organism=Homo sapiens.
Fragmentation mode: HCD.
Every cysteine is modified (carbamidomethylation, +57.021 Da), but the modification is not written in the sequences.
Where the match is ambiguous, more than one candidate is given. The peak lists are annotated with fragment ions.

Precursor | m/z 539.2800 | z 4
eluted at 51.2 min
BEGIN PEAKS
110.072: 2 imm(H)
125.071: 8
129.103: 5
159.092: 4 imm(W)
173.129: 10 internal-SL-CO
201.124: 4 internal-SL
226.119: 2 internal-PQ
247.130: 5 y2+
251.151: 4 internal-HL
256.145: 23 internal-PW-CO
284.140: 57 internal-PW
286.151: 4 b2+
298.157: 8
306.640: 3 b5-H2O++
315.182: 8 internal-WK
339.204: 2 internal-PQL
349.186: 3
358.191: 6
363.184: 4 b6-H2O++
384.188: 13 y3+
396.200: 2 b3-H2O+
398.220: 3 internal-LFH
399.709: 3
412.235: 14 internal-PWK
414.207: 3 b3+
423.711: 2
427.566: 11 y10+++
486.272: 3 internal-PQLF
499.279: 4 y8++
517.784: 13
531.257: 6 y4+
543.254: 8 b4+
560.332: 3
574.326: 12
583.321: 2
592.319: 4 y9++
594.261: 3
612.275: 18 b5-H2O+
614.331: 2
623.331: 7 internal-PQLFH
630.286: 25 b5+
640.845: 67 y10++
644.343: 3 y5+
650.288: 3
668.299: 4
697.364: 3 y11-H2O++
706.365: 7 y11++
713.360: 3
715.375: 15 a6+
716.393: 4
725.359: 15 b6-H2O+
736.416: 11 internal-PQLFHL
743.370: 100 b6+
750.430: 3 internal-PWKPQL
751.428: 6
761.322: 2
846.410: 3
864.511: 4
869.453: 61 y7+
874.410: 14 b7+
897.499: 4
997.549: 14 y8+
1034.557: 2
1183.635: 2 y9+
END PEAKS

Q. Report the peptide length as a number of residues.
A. It has 17 residues.

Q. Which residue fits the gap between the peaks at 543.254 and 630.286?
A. The interval measures 87.032 and matches serine (S), residue mass 87.032.

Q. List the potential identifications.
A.
1. ERQESLMPWKPQLFHLD - 0.90

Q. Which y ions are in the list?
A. y2, y3, y4, y5, y7, y8, y9, y10 and y11.

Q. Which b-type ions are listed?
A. b2, b3, b4, b5, b6 and b7.